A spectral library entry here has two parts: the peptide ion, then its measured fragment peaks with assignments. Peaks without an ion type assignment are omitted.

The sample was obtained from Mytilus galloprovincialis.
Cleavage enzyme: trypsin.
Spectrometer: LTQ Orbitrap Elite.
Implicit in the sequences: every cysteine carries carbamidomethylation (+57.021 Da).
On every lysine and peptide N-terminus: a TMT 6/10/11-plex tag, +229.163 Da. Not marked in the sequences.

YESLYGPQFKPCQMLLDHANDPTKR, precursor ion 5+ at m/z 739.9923
110.071 <13> (Imm-H)
136.076 <54> (Imm-Y)
175.119 <8> (y1)
226.119 <12> (internal PQ)
230.170 <66> (cleaved tag)
258.090 <9> (internal PC)
386.150 <12> (internal PCQ)
505.333 <10> (internal FK)
522.275 <22> (b2)
581.313 <12> (a3)
591.297 <12> (b3-H2O)
609.307 <69> (b3)
694.396 <25> (a4)
704.381 <10> (b4-H2O)
713.451 <10> (y4-NH3)
722.392 <76> (b4)
730.481 <100> (y4)
857.461 <10> (a5)
885.454 <29> (b5)
942.477 <39> (b6)
1282.664 <16> (y9)
1395.754 <16> (y10)
1508.831 <8> (y11)
1639.871 <10> (y12)
1671.911 <21> (b10)
2025.007 <15> (y15)
Est. probability: 99%

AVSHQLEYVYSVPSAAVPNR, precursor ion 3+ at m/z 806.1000
101.071 <13> (Imm-Q)
110.071 <18> (Imm-H)
136.076 <13> (Imm-Y)
175.119 <10> (y1)
212.103 <6> (internal PN)
230.170 <8> (cleaved tag)
238.119 <8> (internal PSA-H2O)
256.129 <20> (internal PSA)
327.166 <39> (internal PSAA)
369.188 <32> (y3-NH3)
386.214 <28> (y3)
400.276 <12> (b2)
426.233 <10> (internal PSAAV)
485.283 <6> (y4)
487.307 <44> (b3)
489.267 <6> (b7-NH3^2)
556.321 <7> (y5)
579.309 <6> (b8^2)
596.372 <19> (a4)
624.366 <84> (b4)
627.357 <10> (y6)
714.388 <14> (y7)
752.428 <100> (b5)
811.442 <92> (y8)
865.508 <25> (b6)
910.510 <6> (y9)
966.554 <13> (a7)
994.554 <61> (b7)
997.540 <19> (y10)
1160.603 <37> (y11)
1259.672 <9> (y12)
Est. probability: 99%

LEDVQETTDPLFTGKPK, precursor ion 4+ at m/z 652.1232
230.170 <71> (cleaved tag)
376.275 <34> (y1)
472.298 <9> (b2)
473.327 <32> (y2)
587.324 <100> (b3)
686.392 <31> (b4)
814.451 <31> (b5)
887.603 <11> (y4)
1135.722 <11> (y6)
Est. probability: 99%